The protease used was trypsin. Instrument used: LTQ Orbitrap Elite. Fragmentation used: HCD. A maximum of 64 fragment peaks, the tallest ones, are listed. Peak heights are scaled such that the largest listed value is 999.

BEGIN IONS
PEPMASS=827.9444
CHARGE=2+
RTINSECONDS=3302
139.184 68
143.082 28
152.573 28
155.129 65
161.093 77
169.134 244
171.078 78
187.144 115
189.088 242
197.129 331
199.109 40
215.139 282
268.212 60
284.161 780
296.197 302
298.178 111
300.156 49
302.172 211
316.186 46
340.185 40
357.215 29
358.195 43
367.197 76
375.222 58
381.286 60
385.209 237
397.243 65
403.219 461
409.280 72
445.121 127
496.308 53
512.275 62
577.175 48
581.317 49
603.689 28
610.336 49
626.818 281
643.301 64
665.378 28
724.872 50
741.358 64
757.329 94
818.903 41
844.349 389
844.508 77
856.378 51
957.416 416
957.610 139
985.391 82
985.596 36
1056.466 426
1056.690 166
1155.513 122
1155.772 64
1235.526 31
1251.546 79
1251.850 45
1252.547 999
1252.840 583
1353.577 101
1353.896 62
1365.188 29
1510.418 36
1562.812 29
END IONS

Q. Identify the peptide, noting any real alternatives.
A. {"STLTPVVISNMDEIK(+8)": "almost certain"}

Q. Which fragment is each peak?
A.
| m/z | ion |
|---|---|
| 155.129 | y1 |
| 161.093 | a2 |
| 171.078 | b2-H2O |
| 189.088 | b2 |
| 268.212 | y2 |
| 284.161 | b3-H2O |
| 296.197 | int PVV |
| 298.178 | int TPV |
| 302.172 | b3 |
| 316.186 | int TLT |
| 375.222 | a4 |
| 385.209 | b4-H2O |
| 397.243 | y3 |
| 403.219 | b4 |
| 409.280 | int PVVI |
| 496.308 | int PVVIS |
| 512.275 | y4 |
| 581.317 | b6-H2O |
| 626.818 | y11^2+ |
| 643.301 | y5 |
| 724.872 | y13-H2O^2+ |

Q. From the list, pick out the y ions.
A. y1, y2, y3, y4, y5 and y11.